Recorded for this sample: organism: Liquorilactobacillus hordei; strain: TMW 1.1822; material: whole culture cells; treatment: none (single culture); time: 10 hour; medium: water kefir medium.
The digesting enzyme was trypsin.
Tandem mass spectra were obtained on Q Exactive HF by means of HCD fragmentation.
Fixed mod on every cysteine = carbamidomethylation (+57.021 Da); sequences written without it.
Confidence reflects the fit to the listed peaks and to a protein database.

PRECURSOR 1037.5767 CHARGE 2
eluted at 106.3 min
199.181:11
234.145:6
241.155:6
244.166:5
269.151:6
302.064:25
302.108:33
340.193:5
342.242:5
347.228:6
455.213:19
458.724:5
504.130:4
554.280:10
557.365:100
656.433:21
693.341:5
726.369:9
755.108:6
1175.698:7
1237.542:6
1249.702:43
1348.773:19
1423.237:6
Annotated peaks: 234.145 -> y2, 347.228 -> y3, 557.365 -> y5, 656.433 -> y6, 1249.702 -> y11, 1348.773 -> y12, 726.369 -> b7, 199.181 -> a2
Proposed sequence: LLAEGNQVSYETIVPLLSK
Confidence in the match: probable
Mods: none; Monoisotopic mass: 2073.1358 Da; Bond coverage: 6 of 18; Stretches of unproven order: L1-Q7, S9-I13, P15-L16, S18-K19